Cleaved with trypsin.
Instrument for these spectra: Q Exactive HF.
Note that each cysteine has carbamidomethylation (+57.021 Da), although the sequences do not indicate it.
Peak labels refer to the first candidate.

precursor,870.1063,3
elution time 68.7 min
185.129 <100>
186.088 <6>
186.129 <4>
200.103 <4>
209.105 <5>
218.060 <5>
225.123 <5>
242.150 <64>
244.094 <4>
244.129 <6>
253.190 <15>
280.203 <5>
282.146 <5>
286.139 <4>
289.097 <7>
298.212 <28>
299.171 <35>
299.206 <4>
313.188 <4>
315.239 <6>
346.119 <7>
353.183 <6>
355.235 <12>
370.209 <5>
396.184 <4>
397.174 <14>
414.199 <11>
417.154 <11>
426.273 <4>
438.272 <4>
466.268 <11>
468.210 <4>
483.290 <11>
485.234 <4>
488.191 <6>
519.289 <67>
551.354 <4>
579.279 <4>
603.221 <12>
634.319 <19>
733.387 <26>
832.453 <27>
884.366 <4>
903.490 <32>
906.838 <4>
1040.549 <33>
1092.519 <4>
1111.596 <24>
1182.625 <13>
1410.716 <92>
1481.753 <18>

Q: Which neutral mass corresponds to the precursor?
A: Subtract 1.00728 from the m/z and multiply the result by 3: 2607.297 Da.

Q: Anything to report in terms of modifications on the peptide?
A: No, none to report.

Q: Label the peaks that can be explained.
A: 185.129 is b_2 | 186.088 is internal-QG | 200.103 is internal-QA | 209.105 is internal-AH | 218.060 is internal-GC | 242.150 is internal-LQ | 244.094 is internal-DAG | 280.203 is b_3-H2O | 286.139 is internal-GLD | 289.097 is internal-CQ | 298.212 is b_3 | 299.171 is internal-LQG | 346.119 is internal-GCQ | 355.235 is internal-ILQ | 414.199 is internal-QGLD | 417.154 is internal-AGCQ | 426.273 is b_4 | 466.268 is b_5-NH3 | 483.290 is b_5 | 519.289 is y_5 | 634.319 is y_6 | 733.387 is y_7 | 832.453 is y_8 | 903.490 is y_9 | 1040.549 is y_10 | 1111.596 is y_11 | 1182.625 is y_12 | 1410.716 is y_14 | 1481.753 is y_15

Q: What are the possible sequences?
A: {"AILQGLDAGCQAPMAAHAVVDGSSIR": "99%"}

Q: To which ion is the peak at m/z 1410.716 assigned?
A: Ion y_14 is the peak at m/z 1410.716: the last 14 residues (PMAAHAVVDGSSIR), charge 1+.